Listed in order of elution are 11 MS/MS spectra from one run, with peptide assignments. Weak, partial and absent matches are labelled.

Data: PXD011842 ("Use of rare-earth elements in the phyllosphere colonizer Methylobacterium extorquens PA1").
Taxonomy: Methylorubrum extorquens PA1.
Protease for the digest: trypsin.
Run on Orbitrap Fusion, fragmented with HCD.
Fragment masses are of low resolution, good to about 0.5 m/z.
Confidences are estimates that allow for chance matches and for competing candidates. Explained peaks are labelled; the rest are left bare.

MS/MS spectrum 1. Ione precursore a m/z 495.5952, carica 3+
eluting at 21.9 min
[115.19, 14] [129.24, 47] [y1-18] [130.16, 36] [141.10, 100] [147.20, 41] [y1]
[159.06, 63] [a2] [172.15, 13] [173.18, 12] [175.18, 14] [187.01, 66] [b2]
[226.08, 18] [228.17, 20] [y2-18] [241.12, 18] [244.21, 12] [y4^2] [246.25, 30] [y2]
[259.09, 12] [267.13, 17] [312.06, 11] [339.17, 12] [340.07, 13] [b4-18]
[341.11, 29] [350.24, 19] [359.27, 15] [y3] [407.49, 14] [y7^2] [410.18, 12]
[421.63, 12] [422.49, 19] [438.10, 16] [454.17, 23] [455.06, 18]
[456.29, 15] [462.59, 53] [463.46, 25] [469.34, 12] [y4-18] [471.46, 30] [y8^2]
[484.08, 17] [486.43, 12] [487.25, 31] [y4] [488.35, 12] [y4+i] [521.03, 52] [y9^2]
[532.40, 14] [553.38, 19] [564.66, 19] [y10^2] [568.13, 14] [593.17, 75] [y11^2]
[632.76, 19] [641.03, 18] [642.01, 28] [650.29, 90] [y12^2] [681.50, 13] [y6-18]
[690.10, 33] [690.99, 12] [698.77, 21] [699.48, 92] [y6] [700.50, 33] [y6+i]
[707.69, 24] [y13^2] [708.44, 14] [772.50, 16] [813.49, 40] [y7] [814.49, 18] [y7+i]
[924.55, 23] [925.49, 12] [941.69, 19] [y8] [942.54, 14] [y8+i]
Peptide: ADNGSVQNPDKIVK
Estimated probability: 0.99
Also possible: none close
Mods: none | Order not shown by the fragments: P9-D10

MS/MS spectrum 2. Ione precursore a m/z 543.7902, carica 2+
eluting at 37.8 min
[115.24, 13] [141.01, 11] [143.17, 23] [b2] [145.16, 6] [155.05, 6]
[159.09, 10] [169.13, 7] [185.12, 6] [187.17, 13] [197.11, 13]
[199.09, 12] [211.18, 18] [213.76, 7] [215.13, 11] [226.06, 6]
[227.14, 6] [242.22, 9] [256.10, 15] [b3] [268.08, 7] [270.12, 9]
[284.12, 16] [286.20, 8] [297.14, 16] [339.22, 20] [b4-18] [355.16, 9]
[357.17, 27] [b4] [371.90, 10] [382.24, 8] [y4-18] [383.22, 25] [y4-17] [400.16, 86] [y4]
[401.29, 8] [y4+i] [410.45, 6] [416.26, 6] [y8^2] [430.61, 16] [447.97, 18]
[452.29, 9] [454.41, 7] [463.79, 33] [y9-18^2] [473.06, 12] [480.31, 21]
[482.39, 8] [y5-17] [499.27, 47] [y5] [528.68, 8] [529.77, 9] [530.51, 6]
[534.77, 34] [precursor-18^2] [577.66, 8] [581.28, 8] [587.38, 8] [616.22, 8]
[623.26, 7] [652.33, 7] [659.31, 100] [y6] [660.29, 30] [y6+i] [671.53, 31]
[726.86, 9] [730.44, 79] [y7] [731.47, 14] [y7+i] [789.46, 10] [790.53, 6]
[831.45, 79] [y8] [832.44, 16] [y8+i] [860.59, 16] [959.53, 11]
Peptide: AALTAC[+57.0215]VPGAR
Estimated probability: 0.99
Also possible: none close
Mods: carbamidomethylation on C6 | Order not shown by the fragments: P8-R11

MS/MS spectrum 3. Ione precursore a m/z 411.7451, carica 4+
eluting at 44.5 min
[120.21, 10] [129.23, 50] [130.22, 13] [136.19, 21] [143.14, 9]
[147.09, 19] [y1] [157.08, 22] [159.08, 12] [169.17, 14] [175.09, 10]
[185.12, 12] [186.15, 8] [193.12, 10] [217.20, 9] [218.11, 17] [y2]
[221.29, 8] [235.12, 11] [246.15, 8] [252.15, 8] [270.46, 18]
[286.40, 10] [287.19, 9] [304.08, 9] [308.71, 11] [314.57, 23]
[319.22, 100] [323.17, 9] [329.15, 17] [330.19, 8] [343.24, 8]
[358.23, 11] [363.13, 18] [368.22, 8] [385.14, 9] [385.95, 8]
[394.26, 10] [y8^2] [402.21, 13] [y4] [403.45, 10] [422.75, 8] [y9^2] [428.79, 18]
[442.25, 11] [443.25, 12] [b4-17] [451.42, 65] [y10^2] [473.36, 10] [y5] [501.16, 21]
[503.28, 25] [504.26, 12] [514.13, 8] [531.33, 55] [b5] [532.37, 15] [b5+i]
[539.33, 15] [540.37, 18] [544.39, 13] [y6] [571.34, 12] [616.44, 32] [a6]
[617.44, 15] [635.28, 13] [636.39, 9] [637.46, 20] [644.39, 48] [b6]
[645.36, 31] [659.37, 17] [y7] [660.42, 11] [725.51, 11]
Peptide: FRVGALVGGKDAAALAK
Estimated probability: 0.99
Also possible: none close
Mods: none | Order not shown by the fragments: F1-A5, A14-L15

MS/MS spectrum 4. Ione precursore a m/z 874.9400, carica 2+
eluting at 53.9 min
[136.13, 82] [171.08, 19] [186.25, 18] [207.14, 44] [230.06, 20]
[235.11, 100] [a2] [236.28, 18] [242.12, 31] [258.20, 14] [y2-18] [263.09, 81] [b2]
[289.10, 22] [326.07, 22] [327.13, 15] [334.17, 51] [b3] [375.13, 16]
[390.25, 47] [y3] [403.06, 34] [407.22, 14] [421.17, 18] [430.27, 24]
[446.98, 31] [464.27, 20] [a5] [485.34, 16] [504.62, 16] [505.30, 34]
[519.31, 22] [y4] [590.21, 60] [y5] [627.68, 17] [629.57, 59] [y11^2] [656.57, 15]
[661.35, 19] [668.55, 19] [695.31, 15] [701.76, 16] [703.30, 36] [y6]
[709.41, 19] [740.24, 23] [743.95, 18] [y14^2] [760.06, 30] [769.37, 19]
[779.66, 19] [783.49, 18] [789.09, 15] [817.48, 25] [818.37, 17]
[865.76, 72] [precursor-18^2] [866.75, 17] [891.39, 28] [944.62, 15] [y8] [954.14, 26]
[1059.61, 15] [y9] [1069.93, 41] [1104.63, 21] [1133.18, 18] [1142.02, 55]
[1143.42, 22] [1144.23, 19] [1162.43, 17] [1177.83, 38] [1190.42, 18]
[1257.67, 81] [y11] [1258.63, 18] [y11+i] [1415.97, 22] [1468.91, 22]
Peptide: YVAASPTDQLLAENEK
Estimated probability: 0.99
Also possible: none close
Mods: none | Order not shown by the fragments: Y1-V2, A4-S5, P6-T7, Q9-L10, N14-K16

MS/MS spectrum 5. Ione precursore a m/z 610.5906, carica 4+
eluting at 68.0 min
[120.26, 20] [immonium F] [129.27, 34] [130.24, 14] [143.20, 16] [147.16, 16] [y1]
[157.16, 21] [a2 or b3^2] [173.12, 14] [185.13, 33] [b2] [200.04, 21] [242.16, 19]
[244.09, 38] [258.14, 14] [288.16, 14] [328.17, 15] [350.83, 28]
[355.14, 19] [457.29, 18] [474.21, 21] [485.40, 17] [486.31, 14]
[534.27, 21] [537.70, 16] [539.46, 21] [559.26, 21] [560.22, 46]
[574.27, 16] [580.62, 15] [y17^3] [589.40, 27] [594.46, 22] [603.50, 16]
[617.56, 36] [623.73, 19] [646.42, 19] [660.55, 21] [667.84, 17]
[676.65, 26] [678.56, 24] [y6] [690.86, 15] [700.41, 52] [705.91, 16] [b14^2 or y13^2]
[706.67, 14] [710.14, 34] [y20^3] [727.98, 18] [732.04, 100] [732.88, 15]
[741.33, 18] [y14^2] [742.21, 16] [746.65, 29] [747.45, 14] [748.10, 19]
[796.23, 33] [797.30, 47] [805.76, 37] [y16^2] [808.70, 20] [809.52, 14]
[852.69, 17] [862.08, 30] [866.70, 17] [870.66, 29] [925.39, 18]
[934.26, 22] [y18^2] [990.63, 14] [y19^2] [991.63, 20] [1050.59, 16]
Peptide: IAQFLQEGAAGVKPTHLGIVFDK
Estimated probability: 0.90
Also possible: none close
Mods: none | Order not shown by the fragments: I1-A2, G8-A9, A10-L17, G18-D22

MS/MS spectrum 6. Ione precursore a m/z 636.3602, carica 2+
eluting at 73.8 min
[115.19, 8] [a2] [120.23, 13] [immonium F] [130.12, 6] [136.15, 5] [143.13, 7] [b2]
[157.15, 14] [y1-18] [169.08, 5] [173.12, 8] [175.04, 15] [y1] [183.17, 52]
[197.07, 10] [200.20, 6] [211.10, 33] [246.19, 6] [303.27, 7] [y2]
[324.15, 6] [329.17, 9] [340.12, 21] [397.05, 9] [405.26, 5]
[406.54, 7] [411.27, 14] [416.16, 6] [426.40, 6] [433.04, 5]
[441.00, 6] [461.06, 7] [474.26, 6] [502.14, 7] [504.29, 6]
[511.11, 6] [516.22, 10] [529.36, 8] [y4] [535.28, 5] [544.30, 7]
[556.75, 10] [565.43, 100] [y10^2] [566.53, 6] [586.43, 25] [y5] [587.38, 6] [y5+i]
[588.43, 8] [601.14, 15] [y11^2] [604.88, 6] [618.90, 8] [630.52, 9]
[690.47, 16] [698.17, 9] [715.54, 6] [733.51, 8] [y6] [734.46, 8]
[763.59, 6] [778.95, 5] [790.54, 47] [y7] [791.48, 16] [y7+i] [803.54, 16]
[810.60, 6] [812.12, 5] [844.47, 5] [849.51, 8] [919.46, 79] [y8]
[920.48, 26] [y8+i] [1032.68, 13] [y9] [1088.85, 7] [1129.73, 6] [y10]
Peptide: AAPLEGFGLLQR
Estimated probability: 0.99
Also possible: none close
Mods: none | Order not shown by the fragments: none

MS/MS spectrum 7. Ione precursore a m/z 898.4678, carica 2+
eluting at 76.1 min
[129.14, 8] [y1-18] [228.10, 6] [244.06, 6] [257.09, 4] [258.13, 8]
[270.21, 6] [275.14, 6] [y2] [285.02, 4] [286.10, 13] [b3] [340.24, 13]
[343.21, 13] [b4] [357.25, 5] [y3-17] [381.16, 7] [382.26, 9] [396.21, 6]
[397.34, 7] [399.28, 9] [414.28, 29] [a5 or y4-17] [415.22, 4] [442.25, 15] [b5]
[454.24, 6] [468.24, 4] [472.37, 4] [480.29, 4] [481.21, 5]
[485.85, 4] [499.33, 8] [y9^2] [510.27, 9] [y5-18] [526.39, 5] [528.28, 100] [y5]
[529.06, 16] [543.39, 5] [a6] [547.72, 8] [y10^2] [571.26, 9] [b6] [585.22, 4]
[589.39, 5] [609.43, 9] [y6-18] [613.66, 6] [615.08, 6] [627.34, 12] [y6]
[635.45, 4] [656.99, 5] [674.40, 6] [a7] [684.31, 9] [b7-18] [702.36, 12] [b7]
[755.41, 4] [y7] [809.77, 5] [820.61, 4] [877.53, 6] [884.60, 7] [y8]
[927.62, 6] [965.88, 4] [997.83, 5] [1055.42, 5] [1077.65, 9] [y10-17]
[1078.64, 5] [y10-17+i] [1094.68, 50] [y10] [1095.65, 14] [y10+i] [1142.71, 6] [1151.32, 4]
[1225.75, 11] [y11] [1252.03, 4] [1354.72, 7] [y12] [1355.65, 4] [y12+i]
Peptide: GDLGVEMPLEQVPGVQK
Estimated probability: 0.99
Also possible: none close
Mods: none | Order not shown by the fragments: G1-L3, P13-V15, Q16-K17

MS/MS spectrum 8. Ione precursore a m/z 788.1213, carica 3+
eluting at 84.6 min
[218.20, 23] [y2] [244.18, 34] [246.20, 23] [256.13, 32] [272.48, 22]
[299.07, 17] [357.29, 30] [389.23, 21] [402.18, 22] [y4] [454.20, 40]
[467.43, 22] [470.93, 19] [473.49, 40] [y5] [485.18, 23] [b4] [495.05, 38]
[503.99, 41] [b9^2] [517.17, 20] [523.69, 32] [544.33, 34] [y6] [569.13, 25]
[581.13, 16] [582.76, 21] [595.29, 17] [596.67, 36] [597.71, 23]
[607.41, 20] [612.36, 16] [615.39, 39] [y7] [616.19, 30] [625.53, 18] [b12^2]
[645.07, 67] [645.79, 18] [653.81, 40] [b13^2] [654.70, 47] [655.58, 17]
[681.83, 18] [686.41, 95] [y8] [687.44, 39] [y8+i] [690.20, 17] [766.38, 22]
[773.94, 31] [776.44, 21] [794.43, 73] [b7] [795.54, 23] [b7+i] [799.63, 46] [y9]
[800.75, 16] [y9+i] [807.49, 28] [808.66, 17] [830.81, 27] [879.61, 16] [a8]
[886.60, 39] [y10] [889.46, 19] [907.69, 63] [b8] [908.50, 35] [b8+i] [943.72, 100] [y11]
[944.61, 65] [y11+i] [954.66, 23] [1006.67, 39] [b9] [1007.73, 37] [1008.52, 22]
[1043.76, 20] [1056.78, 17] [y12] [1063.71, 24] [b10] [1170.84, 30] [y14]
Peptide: QAERPLVIVGEGGLGSLAAAAALAK
Estimated probability: 0.99
Also possible: none close
Mods: none | Order not shown by the fragments: Q1-R4, P5-V7, A22-L23, A24-K25

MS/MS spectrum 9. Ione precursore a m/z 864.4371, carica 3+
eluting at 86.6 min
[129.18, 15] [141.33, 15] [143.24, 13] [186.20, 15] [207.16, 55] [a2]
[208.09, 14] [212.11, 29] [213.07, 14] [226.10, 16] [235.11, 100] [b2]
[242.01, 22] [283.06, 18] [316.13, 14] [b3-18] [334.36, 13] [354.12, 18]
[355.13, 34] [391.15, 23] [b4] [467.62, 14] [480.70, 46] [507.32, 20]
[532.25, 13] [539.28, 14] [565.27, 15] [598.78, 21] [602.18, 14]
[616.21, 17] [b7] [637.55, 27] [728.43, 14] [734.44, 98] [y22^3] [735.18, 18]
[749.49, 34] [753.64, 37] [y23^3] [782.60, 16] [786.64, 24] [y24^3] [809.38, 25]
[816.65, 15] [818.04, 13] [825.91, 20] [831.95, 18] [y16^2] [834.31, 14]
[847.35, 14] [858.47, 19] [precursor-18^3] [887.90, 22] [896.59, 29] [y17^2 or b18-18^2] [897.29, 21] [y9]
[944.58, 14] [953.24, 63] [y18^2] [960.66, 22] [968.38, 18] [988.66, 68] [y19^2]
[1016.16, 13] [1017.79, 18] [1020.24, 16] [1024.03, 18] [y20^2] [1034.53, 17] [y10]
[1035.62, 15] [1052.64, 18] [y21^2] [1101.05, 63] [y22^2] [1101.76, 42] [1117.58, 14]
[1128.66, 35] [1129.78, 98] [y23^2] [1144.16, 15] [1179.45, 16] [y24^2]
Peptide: SFVGPGAALEITATLEHDGSGYAVTK
Estimated probability: 0.90
Also possible: none close
Mods: none | Order not shown by the fragments: S1-F2, L9-E10, I11-E16, D18-K26

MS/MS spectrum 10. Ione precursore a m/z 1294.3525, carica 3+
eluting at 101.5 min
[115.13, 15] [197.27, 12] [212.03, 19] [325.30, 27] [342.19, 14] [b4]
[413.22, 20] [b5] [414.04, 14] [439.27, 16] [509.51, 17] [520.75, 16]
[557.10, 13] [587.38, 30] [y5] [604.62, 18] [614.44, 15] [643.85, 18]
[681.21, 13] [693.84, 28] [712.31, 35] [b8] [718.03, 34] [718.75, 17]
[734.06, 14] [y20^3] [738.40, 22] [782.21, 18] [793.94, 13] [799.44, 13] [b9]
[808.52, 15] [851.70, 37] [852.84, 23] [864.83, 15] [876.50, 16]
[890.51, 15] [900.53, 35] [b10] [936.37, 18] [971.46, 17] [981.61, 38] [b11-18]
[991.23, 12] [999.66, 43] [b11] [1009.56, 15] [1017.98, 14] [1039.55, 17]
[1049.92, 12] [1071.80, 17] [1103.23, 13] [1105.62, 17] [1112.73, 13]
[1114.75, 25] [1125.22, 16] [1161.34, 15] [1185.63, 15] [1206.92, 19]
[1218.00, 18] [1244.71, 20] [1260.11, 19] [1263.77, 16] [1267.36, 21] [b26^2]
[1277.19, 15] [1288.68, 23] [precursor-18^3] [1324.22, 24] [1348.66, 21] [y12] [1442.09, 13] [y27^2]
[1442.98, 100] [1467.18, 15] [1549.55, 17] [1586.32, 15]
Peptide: KAAAAAEVSTVPGFLGVIESPEHAVTIADEIGYPVMIK
Estimated probability: 0.60
Also possible: another sequence or form (0.40)

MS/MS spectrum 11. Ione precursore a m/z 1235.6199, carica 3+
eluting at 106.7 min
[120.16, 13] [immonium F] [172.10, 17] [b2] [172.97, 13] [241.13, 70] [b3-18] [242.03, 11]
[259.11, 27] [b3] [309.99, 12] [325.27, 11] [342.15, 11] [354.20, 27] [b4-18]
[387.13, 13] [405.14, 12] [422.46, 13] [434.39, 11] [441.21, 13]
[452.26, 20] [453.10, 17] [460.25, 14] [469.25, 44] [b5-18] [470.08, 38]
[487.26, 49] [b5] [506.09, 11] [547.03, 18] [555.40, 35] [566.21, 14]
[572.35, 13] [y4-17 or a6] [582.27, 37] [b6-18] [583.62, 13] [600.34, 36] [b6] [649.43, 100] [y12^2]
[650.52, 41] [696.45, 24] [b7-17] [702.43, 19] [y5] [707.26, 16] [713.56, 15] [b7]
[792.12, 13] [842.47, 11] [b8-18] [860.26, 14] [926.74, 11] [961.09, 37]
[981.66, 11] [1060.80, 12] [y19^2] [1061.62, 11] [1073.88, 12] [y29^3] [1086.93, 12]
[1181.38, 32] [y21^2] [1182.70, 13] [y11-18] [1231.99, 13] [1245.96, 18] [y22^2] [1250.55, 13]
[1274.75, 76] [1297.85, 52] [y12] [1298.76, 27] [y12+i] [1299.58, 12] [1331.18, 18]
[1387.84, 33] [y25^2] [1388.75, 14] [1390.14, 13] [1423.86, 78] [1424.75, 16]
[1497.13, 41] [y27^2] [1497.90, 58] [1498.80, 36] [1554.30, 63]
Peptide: NGSIDILFANIGELQSLYQTDDPDAAVAALREER
Estimated probability: 0.90
Also possible: none close
Mods: none | Order not shown by the fragments: N1-G2, I4-D5, F8-A9, N10-G12, L14-Q15, S16-D22, P23-A29, L30-R34